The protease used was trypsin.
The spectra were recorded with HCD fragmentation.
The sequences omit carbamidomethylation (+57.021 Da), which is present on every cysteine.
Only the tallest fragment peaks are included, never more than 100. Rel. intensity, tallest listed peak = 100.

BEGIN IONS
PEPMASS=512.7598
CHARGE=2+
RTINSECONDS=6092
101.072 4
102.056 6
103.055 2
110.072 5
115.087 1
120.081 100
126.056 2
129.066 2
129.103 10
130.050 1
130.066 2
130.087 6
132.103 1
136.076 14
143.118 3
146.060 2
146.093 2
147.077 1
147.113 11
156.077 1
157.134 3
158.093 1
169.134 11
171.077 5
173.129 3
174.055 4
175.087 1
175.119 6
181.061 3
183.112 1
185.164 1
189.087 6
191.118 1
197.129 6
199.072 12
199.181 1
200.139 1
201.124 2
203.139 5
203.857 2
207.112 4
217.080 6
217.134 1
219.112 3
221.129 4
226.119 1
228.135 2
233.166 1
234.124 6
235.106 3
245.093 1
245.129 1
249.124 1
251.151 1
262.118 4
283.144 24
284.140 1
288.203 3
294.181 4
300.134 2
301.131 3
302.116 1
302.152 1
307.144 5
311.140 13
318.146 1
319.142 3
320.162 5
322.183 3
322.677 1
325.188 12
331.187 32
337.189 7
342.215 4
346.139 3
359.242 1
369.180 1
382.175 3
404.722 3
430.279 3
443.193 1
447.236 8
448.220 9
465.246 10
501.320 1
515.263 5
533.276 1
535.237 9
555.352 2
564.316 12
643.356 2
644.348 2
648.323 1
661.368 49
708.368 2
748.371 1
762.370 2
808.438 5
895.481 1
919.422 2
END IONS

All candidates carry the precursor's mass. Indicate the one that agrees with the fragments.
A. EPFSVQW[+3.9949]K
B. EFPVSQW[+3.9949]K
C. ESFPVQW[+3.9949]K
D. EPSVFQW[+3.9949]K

Result: C, ESFPVQW[+3.9949]K.

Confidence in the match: very likely
Peak assignments:
- 101.072: immonium Q
- 102.056: a1
- 120.081: immonium F
- 129.103: y1-18
- 130.087: y1-17
- 147.113: y1
- 169.134: internal PV-28
- 189.087: a2
- 197.129: internal PV
- 199.072: b2-18
- 200.139: internal VQ-28
- 207.112: internal SF-28
- 217.080: b2
- 217.134: internal FP-28
- 228.135: internal VQ
- 235.106: internal SF
- 245.129: internal FP
- 319.142: internal QW[+3.9949]
- 320.162: y2-17
- 322.677: y5-17(2+)
- 325.188: internal PVQ
- 331.187: y5(2+)
- 337.189: y2
- 346.139: b3-18
- 404.722: y6(2+)
- 443.193: b4-18
- 447.236: y3-18
- 448.220: y3-17
- 465.246: y3
- 515.263: internal PVQW[+3.9949]
- 564.316: y4
- 644.348: y5-17
- 661.368: y5
- 808.438: y6